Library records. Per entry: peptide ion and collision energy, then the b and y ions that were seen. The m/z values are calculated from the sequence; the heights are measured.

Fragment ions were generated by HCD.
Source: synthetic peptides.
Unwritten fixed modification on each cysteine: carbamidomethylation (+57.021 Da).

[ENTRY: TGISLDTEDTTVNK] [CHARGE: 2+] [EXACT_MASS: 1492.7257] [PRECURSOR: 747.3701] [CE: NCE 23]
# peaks
147.113;16 = y1
159.076;13 = b2
261.156;30 = y2
272.160;42 = b3
359.193;40 = b4
472.277;11 = b5
587.304;27 = b6
611.794;14 = y11^2
668.336;33 = y12^2
677.346;20 = y6
688.351;25 = b7
806.389;26 = y7
817.394;14 = b8
907.437;55 = y8
1022.464;100 = y9
1135.548;32 = y10
1222.580;68 = y11

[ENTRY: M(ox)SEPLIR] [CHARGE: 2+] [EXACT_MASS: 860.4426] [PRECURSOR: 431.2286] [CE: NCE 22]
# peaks
175.119;12 = y1
235.075;32 = b2
249.674;19 = y4^2
288.203;6 = y2
314.195;1 = y5^2
364.117;27 = b3
401.287;8 = y3
498.340;100 = y4
574.254;1 = b5
627.382;27 = y5
687.338;2 = b6
714.414;21 = y6

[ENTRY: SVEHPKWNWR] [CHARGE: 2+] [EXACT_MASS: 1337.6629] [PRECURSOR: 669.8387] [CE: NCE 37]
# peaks
175.119;25 = y1
187.108;10 = b2
361.198;4 = y2
443.738;6 = y6^2
453.209;8 = b4
475.241;5 = y3
512.267;7 = y7^2
661.320;23 = y4
789.415;13 = y5
886.468;100 = y6
1023.527;9 = y7
1152.570;3 = y8

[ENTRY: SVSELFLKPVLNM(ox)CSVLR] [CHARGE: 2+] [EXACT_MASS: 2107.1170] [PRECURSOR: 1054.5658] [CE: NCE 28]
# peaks
175.119;9 = y1
403.182;5 = b4
516.266;12 = b5
663.335;17 = b6
666.860;5 = y11^2
723.402;5 = y12^2
776.419;16 = b7
796.936;10 = y13^2
853.478;4 = y14^2
895.412;4 = y7
961.516;10 = y16^2
1008.497;9 = y8
1204.618;100 = y10
1332.713;23 = y11
1445.797;8 = y12
1592.865;4 = y13

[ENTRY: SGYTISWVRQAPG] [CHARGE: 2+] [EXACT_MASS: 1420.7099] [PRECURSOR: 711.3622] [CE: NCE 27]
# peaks
145.061;1 = b2
173.092;100 = y2
244.129;7 = y3
308.124;16 = b3
372.188;1 = y4
409.172;26 = b4
450.738;1 = y8^2
522.256;7 = b5
525.772;3 = b9^2
528.289;23 = y5
557.804;1 = y10^2
589.801;8 = b10^2
609.288;3 = b6
625.320;8 = b11^2
627.357;22 = y6
639.336;1 = y11^2
673.846;1 = b12^2
795.367;1 = b7
813.437;25 = y7
894.436;1 = b8
900.469;83 = y8
1013.553;21 = y9
1050.537;6 = b9
1114.600;15 = y10
1178.595;8 = b10
1249.632;53 = b11
1277.664;1 = y11

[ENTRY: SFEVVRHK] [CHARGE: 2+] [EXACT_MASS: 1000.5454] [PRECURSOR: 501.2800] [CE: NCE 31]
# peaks
147.113;12 = y1
235.108;47 = b2
284.172;7 = y2
319.708;2 = y5^2
364.150;29 = b3
384.230;16 = y6^2
440.273;15 = y3
457.764;17 = y7^2
463.219;6 = b4
539.341;39 = y4
638.410;51 = y5
718.388;11 = b6
767.452;100 = y6
855.447;11 = b7
914.521;1 = y7

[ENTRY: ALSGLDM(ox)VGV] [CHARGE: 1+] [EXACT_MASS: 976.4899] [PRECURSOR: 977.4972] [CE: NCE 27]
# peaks
185.128;1 = b2
272.160;3 = b3
274.176;5 = y3
329.182;11 = b4
421.212;23 = y4
442.266;12 = b5
536.238;20 = y5
557.293;25 = b6
649.323;5 = y6
704.328;70 = b7
706.344;15 = y7
793.376;43 = y8
803.397;100 = b8
860.418;23 = b9
906.460;3 = y9

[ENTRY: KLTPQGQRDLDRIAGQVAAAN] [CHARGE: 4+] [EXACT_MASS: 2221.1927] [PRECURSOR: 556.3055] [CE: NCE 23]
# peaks
133.061;41 = y1
204.098;10 = y2
242.186;1 = b2
275.135;2 = y3
552.292;5 = y16^3
593.327;8 = b16^3
625.367;1 = b6
626.350;19 = b17^3
650.029;53 = b18^3
673.708;100 = b19^3
697.387;65 = b20^3
753.425;1 = b7
889.487;3 = b16^2
939.021;2 = b17^2
974.540;3 = b18^2
1010.058;8 = b19^2

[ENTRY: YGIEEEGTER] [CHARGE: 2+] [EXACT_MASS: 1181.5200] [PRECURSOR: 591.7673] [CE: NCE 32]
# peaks
175.119;10 = y1
221.092;30 = b2
304.162;3 = y2
334.176;9 = b3
405.209;3 = y3
462.231;27 = y4
463.219;7 = b4
481.725;3 = y8^2
592.261;13 = b5
720.316;62 = y6
849.358;100 = y7
962.443;21 = y8
1019.464;49 = y9

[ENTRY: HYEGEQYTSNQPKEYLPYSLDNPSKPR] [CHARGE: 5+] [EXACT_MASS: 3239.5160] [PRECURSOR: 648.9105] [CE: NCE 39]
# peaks
175.119;23 = y1
272.172;55 = y2
292.679;27 = y5^2
301.130;100 = b2
308.622;4 = b5^2
349.701;8 = y6^2
372.651;2 = b6^2
400.267;12 = y3
407.214;6 = y7^2
425.223;7 = y11^3
430.172;21 = b3
463.756;7 = y8^2
487.194;34 = b4
487.299;23 = y4
504.707;2 = b8^2
507.272;18 = y9^2
517.272;2 = y13^3
584.352;82 = y5
588.804;10 = y10^2
616.236;54 = b5
637.330;25 = y11^2
698.394;60 = y6
744.295;34 = b6
813.421;38 = y7
846.368;4 = b14^2
848.384;2 = b21^3
907.358;4 = b7
926.505;15 = y8
1013.537;36 = y9
1176.601;15 = y10
1273.654;21 = y11
1337.539;3 = b11
1386.738;2 = y12

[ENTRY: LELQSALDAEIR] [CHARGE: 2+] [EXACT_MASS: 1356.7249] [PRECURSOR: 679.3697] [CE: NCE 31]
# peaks
175.119;9 = y1
243.134;88 = b2
288.203;18 = y2
356.218;13 = b3
358.701;1 = y6^2
394.219;1 = y7^2
417.246;4 = y3
484.277;3 = b4
488.283;28 = y4
501.764;2 = y9^2
558.306;1 = y10^2
571.309;2 = b5
603.310;27 = y5
642.346;1 = b6
716.394;30 = y6
755.430;1 = b7
787.431;33 = y7
870.457;1 = b8
874.463;100 = y8
941.494;1 = b9
1002.521;35 = y9
1115.605;26 = y10
1244.648;3 = y11

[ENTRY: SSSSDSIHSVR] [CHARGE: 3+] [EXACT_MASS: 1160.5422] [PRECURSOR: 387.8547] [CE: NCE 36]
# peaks
175.071;40 = b2
175.119;66 = y1
249.643;50 = y4^2
274.187;17 = y2
349.701;4 = y6^2
361.219;68 = y3
407.214;3 = y7^2
450.730;3 = y8^2
498.278;100 = y4
611.362;20 = y5
698.394;32 = y6
813.421;21 = y7
900.453;11 = y8

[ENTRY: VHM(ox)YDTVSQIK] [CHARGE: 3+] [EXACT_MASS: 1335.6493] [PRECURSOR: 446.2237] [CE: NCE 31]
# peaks
147.113;12 = y1
237.135;23 = b2
260.197;26 = y2
274.120;1 = b4^2
287.682;1 = y5^2
331.634;5 = b5^2
382.158;6 = b6^2
384.170;25 = b3
388.255;3 = y3
475.287;100 = y4
547.233;10 = b4
574.356;24 = y5
662.260;14 = b5
675.404;11 = y6
763.308;14 = b6
790.430;1 = y7